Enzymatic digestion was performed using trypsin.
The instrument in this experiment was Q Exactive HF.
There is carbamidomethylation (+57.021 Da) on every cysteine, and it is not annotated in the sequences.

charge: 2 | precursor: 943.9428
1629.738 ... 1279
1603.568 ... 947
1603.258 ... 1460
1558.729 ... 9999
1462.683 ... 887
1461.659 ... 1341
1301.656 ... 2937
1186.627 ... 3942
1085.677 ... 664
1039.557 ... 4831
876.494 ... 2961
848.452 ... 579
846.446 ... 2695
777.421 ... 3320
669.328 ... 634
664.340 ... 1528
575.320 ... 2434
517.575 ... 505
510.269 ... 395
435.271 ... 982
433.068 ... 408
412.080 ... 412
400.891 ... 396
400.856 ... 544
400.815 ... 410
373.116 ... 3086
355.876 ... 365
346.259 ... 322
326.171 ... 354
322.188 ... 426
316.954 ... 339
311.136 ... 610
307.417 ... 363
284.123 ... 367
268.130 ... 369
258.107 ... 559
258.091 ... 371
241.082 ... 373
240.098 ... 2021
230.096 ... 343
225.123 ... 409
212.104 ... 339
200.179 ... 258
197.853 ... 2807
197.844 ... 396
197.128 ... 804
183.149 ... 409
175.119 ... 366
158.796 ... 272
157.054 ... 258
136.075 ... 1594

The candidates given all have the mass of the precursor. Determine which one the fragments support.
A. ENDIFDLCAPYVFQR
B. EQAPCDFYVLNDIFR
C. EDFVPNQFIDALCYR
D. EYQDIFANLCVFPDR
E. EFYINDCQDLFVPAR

Answer: B (EQAPCDFYVLNDIFR). b and y ions matched in the spectrum: 1 for A, 11 for B, 1 for C, 1 for D and 1 for E.

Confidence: confident
Fragment annotation: 175.119 -> y1 | 322.188 -> y2 | 435.271 -> y3 | 664.340 -> y5 | 777.421 -> y6 | 876.494 -> y7 | 1039.557 -> y8 | 1186.627 -> y9 | 1301.656 -> y10 | 1558.729 -> y12 | 258.107 -> b2 | 240.098 -> b2-H2O | 241.082 -> b2-NH3 | 311.136 -> b3-H2O | 230.096 -> internal-PC-CO | 258.091 -> internal-PC | 373.116 -> internal-PCD | 136.075 -> immonium Y